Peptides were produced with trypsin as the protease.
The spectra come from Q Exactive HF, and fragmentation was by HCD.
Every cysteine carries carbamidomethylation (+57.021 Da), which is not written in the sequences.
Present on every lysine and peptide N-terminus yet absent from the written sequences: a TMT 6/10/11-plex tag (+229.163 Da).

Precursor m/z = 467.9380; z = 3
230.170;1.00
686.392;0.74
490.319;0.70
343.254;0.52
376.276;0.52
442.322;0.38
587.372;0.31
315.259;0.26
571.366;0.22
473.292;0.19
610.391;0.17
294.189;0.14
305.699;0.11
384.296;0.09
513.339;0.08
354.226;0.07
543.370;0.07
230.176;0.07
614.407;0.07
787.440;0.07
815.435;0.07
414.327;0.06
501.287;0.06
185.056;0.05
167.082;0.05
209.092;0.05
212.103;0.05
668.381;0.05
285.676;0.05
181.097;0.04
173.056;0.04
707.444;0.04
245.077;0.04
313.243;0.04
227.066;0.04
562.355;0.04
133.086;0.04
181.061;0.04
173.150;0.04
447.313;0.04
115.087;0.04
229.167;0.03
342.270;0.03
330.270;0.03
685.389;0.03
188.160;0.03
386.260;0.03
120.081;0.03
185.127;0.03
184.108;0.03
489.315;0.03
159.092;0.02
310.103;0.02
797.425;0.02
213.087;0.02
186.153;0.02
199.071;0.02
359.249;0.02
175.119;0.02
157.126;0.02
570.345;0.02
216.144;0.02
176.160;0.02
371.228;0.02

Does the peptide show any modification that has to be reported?
No reportable modification.

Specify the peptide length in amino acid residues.
Its length is 8 residues.

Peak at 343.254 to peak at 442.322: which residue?
Between the peaks lies a gap of 99.068, matching valine (V), for which the residue mass is 99.068.

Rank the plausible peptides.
{"IVEDEPNK": "near certain"}

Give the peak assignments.
184.108 internal PN-28, 212.103 internal PN, 227.066 internal ED-18, 230.170 intact tag, 245.077 internal ED, 285.676 y3-17(2+), 294.189 y3(2+), 315.259 a1, 343.254 b1, 359.249 y1-17, 376.276 y1, 414.327 a2, 442.322 b2, 473.292 y2-17, 490.319 y2, 543.370 a3, 570.345 y3-17, 571.366 b3, 587.372 y3, 668.381 b4-18, 686.392 b4, 787.440 a5, 797.425 b5-18, 815.435 b5

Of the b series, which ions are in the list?
b1, b2, b3, b4 and b5.

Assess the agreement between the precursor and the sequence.
Expected m/z 467.9378; deviation +0.3 ppm.

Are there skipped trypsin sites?
No site was missed.